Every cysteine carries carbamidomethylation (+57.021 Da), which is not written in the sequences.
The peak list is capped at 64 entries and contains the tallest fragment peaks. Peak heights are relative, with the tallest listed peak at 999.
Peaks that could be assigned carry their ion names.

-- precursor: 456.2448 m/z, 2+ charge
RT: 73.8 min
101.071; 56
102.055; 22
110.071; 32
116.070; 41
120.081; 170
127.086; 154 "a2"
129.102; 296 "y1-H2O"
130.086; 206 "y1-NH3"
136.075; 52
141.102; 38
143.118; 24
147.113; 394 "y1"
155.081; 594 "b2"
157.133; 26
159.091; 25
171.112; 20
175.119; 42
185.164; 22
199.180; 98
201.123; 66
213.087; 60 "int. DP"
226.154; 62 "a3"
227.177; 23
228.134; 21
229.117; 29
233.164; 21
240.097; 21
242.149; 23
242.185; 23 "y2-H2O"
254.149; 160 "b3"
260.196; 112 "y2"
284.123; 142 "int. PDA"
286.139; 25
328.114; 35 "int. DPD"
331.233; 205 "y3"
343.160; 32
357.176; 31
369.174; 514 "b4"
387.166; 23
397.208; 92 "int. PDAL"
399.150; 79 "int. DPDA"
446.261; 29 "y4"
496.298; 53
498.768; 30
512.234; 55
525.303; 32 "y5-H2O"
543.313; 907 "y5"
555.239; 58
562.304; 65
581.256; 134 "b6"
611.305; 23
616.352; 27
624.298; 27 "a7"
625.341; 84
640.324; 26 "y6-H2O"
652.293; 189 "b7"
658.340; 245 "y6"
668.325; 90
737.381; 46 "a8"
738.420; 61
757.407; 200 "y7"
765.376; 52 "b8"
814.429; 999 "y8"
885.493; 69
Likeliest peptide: PGVDPDALK
Chance of being right: 0.99
Modifications: none
Chemical formula: C40H66N10O14
Calculated mass: 910.4760 Da
Measured neutral mass: 910.475 Da
Peptide ends: one end was not made by the enzyme

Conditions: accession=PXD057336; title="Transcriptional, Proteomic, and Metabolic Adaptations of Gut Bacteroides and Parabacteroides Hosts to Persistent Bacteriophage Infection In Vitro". The enzyme used for digestion was trypsin. Which instrument and fragmentation? Orbitrap Exploris 480 and HCD.